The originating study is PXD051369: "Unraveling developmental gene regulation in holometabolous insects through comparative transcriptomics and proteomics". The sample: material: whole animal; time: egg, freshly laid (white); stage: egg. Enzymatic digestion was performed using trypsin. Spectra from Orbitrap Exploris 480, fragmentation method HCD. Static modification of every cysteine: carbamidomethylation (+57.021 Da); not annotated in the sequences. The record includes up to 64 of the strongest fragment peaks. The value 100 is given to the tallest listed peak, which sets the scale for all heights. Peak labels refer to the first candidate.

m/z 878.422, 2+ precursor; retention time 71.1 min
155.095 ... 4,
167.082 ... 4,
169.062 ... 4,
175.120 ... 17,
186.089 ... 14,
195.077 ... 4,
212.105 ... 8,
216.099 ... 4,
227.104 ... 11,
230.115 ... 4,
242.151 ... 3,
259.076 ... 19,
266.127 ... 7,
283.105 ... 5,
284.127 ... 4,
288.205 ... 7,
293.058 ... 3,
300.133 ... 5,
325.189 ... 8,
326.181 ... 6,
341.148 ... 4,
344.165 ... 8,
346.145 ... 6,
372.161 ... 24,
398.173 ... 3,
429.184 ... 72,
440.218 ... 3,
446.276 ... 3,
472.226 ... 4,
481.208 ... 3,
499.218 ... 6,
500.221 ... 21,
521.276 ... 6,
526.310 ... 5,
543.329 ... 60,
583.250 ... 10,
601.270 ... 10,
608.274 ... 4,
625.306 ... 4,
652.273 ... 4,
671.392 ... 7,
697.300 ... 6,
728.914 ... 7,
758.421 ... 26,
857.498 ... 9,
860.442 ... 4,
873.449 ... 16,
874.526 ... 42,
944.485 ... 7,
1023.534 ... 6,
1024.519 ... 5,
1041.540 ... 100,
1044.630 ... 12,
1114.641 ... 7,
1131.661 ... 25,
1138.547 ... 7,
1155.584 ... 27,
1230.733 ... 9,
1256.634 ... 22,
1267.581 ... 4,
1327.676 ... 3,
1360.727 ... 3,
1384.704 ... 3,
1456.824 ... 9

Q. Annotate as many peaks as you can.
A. 175.120 y1 +R, 288.205 y2 +I, 446.276 y4 +GT, 543.329 y5 +P, 671.392 y6 +Q, 758.421 y7 +S, 873.449 y8 +D, 944.485 y9 +A, 1041.540 y10 +P, 521.276 y10(2+), 1155.584 y11 +N, 1256.634 y12 +T, 1327.676 y13 +A, 1384.704 y14 +G, 259.076 b2 +[-17.0265]-QM[+15.9949], 372.161 b3 +L, 429.184 b4 +G, 500.221 b5 +A, 601.270 b6 +T, 1023.534 y10-18, 1024.519 y10-17, 195.077 b2-64, 697.300 b7-18, 344.165 a3, 472.226 a5, 212.105 int NP, 216.099 int TN, 230.115 int GAT, 242.151 int LGA, 284.127 int PAD, 398.173 int NPAD, 499.218 int PADSQ

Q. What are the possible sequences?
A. [-17.0265]-QM[+15.9949]LGATNPADSQPGTIR
Probability correct: 99%

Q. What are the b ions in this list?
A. b2, b3, b4, b5 and b6.

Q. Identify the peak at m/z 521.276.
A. m/z 521.276 is labelled y10(2+), which refers to the last 10 residues (PADSQPGTIR), charge 2+.